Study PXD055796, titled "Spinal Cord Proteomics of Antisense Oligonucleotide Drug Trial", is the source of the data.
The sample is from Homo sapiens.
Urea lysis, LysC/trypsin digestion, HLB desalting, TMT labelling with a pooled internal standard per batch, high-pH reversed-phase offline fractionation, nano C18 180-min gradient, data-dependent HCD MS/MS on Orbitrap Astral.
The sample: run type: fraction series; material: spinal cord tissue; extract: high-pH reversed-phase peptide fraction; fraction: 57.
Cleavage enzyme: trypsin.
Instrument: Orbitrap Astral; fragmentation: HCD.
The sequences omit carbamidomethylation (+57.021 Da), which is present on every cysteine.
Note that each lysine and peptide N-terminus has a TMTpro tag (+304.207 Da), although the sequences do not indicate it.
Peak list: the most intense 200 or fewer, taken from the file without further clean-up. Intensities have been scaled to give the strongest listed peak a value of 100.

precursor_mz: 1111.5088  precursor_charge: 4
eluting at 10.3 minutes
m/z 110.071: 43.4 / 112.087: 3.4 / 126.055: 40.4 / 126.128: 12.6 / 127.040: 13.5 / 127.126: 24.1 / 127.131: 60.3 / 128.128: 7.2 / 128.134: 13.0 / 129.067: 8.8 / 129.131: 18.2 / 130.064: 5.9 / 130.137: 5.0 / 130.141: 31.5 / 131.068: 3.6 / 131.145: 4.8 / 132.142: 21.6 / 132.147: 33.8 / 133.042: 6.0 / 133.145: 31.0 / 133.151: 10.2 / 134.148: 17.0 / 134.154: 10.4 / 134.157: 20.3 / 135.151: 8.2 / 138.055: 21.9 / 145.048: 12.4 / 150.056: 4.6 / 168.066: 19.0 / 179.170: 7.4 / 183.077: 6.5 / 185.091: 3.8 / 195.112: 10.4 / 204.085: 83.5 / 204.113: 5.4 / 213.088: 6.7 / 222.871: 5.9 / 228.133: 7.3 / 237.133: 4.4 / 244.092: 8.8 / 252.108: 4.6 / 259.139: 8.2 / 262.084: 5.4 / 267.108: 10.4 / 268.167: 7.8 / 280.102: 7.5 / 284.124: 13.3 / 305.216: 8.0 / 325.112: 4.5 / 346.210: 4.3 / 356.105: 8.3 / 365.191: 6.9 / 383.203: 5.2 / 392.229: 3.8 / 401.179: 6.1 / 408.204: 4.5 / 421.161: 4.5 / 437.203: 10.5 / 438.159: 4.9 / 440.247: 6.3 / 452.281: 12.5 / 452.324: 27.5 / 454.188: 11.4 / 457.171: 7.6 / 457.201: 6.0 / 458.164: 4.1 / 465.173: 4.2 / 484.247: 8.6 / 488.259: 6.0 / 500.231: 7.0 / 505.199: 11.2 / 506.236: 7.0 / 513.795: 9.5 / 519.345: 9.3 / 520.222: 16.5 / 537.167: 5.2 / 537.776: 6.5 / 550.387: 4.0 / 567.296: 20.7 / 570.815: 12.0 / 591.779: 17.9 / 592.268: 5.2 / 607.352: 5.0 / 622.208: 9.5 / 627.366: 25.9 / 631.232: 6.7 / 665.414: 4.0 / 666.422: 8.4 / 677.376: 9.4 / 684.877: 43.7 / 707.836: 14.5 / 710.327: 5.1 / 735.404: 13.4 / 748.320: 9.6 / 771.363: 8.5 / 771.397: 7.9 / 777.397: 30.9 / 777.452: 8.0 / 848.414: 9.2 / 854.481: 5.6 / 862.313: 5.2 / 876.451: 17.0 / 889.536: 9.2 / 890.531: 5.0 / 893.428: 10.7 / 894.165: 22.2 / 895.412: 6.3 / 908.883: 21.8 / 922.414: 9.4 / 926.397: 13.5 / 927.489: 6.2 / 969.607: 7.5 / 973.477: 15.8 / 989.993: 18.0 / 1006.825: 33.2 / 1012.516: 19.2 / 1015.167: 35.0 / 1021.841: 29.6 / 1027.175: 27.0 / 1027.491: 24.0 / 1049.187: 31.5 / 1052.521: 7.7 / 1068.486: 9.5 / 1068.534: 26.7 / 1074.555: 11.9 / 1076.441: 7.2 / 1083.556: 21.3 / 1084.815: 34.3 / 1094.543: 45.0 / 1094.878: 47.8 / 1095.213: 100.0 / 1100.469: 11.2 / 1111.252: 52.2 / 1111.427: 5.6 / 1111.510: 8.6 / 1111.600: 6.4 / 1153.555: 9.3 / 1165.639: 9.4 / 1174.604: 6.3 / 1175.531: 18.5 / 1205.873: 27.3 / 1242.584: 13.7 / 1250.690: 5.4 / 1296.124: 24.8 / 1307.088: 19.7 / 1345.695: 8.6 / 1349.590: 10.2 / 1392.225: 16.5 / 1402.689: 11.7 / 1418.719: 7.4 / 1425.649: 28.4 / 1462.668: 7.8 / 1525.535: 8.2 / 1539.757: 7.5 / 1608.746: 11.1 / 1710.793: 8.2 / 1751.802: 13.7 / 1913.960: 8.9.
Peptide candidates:
#1 DGSIVIHNLDYSDNGTFTCDVK plus an N-glycan near 1362 Da; its composition is open, taking the precursor as the M+2 isotope peak [very likely, 90%]
Measured neutral mass: 4442.006 Da
Peak assignments: y7 at 1174.604; y9 at 1345.695; y12 at 1710.793; b4 at 677.376; b6 at 889.536; b7^2 at 513.795; b8^2 at 570.815; b9^2 at 627.366; b10^2 at 684.877; b17-NH3^2 at 1068.534; ox HexNAc fragment at 138.055; ox HexNAc-2H2O at 168.066; ox HexNAc at 204.085; Y1^3 at 1094.543; Y0^2 at 1539.757; int(IHN) at 365.191; immonium H at 110.071; immonium C(cam) at 133.042; tag ion at 305.216; reporter ion at 126.128; reporter ion at 127.126; reporter ion at 127.131; reporter ion at 128.128; reporter ion at 128.134; reporter ion at 129.131; reporter ion at 130.137; reporter ion at 130.141; reporter ion at 131.145; reporter ion at 132.142; reporter ion at 132.147; reporter ion at 133.145; reporter ion at 133.151; reporter ion at 134.148; reporter ion at 134.154; reporter ion at 134.157; reporter ion at 135.151; b6 13C at 890.531; Y1^3 13C at 1094.878; Y1^3 13C2 at 1095.213